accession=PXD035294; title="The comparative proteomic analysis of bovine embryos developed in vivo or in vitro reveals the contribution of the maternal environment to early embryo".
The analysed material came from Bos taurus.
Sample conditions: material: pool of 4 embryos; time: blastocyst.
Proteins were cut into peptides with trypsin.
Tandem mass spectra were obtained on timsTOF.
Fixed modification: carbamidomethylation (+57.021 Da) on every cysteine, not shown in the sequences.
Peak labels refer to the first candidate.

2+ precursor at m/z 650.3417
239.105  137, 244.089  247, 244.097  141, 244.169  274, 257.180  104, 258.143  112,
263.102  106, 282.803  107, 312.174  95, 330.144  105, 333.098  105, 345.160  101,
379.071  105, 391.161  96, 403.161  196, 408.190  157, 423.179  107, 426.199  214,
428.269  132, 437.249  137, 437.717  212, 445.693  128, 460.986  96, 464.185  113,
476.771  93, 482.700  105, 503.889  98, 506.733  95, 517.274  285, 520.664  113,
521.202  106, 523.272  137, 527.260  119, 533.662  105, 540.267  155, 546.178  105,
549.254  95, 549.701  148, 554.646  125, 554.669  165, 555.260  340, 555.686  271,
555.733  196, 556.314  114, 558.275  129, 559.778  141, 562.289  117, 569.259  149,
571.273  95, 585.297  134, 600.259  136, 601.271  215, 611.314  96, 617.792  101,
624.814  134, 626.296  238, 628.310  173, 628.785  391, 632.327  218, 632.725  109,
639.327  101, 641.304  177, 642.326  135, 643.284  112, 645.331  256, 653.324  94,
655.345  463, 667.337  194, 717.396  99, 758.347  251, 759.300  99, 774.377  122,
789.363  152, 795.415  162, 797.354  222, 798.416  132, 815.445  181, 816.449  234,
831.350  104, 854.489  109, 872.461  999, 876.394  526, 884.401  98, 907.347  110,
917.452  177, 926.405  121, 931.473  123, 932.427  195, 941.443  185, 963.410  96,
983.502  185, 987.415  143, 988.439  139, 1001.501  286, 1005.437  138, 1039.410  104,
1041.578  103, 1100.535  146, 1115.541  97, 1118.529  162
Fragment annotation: 244.169 is y2 +PK; 517.274 is y4 +CI; 645.331 is y5 +Q; 815.445 is y7 +GL; 872.461 is y8 +G; 1001.501 is y9 +E; 1115.541 is y10 +N; 558.275 is y10^2; 655.345 is b7; 628.310 is y5-NH3; 798.416 is y7-NH3; 983.502 is y9-H2O; 926.405 is b9-NH3; 244.089 is internal EGG
Top candidate: ALNEGGLQCIPK (very high)
Mods: only the fixed ones
Elemental formula: C55H94N16O18S
Precursor mass error: +2.7 ppm
Protein's organism: Bos taurus
Neutral mass: 1298.669 Da